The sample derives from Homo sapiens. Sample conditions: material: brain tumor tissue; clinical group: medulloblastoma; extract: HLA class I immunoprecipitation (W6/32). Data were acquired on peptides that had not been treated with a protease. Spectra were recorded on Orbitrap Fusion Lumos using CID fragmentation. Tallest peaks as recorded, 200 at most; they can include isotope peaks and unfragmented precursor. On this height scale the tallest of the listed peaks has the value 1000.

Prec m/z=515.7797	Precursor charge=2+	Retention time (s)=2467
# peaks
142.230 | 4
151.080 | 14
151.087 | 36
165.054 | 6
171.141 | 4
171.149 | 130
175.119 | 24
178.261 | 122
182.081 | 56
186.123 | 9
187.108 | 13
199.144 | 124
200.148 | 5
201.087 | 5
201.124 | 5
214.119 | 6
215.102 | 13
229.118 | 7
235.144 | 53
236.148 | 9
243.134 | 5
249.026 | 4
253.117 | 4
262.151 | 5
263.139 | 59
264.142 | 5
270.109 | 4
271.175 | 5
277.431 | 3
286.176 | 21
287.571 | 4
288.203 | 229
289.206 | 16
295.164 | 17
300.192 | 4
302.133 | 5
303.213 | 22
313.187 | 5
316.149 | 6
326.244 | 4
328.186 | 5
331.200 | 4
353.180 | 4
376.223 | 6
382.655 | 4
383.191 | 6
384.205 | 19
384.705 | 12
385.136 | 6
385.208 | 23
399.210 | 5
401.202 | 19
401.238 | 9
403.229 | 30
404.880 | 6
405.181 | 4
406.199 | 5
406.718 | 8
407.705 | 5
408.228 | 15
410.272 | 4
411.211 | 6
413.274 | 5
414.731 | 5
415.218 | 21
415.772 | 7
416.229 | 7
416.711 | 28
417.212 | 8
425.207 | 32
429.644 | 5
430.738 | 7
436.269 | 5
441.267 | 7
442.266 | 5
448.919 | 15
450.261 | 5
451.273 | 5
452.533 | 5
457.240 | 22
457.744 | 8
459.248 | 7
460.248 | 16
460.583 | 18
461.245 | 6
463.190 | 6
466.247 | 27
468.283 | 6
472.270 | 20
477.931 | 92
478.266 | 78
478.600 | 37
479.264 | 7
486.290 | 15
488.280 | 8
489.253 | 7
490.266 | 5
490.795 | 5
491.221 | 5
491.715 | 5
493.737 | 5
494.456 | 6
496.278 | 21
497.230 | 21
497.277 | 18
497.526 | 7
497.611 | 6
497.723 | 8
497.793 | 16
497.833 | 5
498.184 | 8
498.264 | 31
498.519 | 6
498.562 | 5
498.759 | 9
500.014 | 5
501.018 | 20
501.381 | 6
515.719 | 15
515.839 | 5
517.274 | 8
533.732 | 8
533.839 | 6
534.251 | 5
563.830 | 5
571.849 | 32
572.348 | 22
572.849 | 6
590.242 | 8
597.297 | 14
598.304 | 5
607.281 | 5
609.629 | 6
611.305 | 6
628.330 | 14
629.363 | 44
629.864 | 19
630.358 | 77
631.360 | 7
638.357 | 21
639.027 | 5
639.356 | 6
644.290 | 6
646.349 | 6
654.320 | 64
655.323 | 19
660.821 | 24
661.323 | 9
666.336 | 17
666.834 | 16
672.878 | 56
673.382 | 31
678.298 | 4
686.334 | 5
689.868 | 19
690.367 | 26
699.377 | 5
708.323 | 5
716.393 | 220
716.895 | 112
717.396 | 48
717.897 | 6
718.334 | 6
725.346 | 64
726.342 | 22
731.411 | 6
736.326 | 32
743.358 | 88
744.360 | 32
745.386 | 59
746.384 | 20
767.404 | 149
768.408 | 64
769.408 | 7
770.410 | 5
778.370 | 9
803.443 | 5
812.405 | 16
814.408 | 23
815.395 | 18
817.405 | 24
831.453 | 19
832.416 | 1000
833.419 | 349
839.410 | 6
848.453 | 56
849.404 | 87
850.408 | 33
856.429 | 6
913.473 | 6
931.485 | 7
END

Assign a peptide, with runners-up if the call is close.
VVSDLNDLR - 99%

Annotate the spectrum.
mz,ion
171.15,a2
175.12,y1
187.11,internal-VS
199.14,b2
200.15,b2 M+1
201.12,internal-DL-CO
229.12,internal-DL
271.18,y2-NH3
286.18,b3
288.20,y2
289.21,y2 M+1
302.13,internal-VSD
316.15,internal-SDL
383.19,b4-H2O
401.20,b4
403.23,y3
407.71,y7-H2O++
415.22,internal-VSDL
416.71,y7++
417.21,y7++ M+1
457.24,y8-H2O++
457.74,y8-H2O++ M+1
466.25,y8++
496.28,b5-H2O
611.31,b6-NH3
628.33,b6
630.36,y5
631.36,y5 M+1
725.35,b7-H2O
743.36,b7
744.36,b7 M+1
745.39,y6
746.38,y6 M+1
814.41,y7-H2O
815.40,y7-NH3
832.42,y7
833.42,y7 M+1
839.41,b8-NH3
913.47,y8-H2O
931.49,y8

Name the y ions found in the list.
y1, y2, y3, y5, y6, y7 and y8.